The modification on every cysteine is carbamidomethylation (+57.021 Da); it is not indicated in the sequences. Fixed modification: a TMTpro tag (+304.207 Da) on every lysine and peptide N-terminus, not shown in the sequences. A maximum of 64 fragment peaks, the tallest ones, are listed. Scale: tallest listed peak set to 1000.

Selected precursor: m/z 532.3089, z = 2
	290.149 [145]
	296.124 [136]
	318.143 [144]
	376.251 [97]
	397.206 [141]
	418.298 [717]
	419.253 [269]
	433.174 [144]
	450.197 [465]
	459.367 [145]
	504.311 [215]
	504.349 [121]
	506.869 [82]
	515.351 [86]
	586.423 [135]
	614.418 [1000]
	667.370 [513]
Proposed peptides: {"LPVPGYN": "good, 90%"}
Calculated mass: 1062.6034 Da
Error: -0.2 ppm
Source protein: Cytochrome c oxidase assembly protein COX11, mitochondrial (COX11, Q9Y6N1)
Residues: 270-276
Organism: Homo sapiens
Neutral mass: 1062.603 Da
Stretches of unproven order: P4-G5, Y6-N7
Peak annotations:
  296.12 y2
  318.14 PGY internal
  418.30 b1
  433.17 y4-NH3
  450.20 y4
  515.35 b2
  586.42 a3
  614.42 b3

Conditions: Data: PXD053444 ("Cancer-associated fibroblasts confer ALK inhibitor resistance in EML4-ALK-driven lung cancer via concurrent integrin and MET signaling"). The biological material was derived from Homo sapiens. Sample details: run type: fraction series; extract: whole proteome (no phospho-enrichment); tmt channels: vehicle (DMSO) or ALK inhibitor (AL1), monoculture or coculture with fibroblasts, 4 replicates each; fraction: 18. The peptides result from digestion with trypsin. Recorded on Q Exactive.